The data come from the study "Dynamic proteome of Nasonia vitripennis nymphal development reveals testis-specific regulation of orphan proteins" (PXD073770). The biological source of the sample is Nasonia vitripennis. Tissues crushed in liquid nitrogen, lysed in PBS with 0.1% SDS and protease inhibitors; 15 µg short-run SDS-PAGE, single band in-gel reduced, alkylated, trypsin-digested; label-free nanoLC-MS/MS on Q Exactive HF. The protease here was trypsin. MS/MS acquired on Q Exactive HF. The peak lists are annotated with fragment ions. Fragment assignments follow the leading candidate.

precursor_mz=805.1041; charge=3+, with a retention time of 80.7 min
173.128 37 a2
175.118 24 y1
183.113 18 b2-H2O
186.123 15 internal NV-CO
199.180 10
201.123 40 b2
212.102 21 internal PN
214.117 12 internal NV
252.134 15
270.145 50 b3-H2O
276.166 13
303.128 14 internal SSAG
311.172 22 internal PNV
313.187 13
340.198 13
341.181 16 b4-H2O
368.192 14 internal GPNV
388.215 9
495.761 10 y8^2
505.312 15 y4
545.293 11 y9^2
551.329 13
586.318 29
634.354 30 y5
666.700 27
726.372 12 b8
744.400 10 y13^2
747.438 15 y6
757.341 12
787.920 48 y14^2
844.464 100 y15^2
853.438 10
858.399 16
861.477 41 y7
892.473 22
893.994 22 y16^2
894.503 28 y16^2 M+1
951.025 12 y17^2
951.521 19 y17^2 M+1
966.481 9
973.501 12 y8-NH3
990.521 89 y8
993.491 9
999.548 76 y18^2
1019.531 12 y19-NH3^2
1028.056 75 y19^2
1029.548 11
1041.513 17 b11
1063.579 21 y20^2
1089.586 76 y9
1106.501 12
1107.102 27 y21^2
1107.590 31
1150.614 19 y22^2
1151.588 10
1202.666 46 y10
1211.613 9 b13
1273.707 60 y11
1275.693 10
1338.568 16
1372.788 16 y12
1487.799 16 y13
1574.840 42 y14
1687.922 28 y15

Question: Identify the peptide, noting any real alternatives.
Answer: LSSAGPNVLSDVALVENLETTKR
Conf.: very high, 99%
Close rivals: nothing close

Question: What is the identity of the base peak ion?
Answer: Peak m/z 844.464 -> y15^2: the last 15 residues (LSDVALVENLETTKR), charge 2+.

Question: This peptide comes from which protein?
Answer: Dynein beta chain, ciliary (A0A7M7H569), residues 3681 to 3703.

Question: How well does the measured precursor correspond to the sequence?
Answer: From the calculated m/z, 805.1026, an error of +1.8 ppm follows.

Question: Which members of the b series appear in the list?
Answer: b2, b8, b11 and b13.